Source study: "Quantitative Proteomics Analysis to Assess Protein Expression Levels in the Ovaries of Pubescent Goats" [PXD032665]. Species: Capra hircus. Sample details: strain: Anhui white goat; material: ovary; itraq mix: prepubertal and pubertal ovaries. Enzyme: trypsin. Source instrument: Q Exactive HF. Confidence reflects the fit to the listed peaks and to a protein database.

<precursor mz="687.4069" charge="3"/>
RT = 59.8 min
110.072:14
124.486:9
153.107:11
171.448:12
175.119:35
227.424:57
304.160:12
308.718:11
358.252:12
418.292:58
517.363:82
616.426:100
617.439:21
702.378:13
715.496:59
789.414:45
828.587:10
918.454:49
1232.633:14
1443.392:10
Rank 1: (+304.21)-LVVVISNIESGEVLER
Reliability: fairly high
Runners-up: nothing close
Modifications: an iTRAQ 8-plex tag on the N-terminus
Molecular formula: C84[13C]7H158N23[15N]O29
Bonds covered: 10 of 15
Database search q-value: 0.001
Explained peaks: 616.426 = b3, 517.363 = b2, 715.496 = b4, 418.292 = b1, 918.454 = y8, 789.414 = y7, 175.119 = y1, 1232.633 = y11, 702.378 = y6, 304.160 = y2, 828.587 = b5